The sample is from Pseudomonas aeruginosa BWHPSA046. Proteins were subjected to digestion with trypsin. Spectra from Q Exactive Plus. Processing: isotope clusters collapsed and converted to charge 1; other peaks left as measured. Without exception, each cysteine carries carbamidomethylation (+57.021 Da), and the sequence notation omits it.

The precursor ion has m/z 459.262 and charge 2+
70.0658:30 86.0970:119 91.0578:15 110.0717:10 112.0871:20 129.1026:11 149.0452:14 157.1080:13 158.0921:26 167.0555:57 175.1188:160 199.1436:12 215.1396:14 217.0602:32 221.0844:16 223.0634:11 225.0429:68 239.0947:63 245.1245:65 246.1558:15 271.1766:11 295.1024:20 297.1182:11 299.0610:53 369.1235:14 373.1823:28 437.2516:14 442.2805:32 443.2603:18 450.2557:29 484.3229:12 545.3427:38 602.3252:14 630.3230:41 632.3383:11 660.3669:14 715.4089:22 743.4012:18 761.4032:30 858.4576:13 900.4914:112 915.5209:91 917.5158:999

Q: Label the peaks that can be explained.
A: 175.1188 y1 +R, 545.3427 y5, 660.3669 y6 +D, 761.4032 y7 +T, 373.1823 b3 +RTD, 630.3230 b6 +GSI, 743.4012 b7 +I, 157.1080 y1-H2O, 158.0921 y1-NH3, 271.1766 y2-NH3, 602.3252 a6, 715.4089 a7, 450.2557 prec-H2O++, 917.5158 prec, 86.0970 imm(L/I), 112.0871 imm(R-NH3)

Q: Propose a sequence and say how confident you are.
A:
1) RTDGSIIR | 0.99

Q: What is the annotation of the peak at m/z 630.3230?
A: m/z 630.3230 is due to b6, that is, the first 6 residues (RTDGSI), charge 1+.

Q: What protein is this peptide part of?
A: Large ribosomal subunit protein uL14 (rplN, Q9HWE5), residues 71 to 78.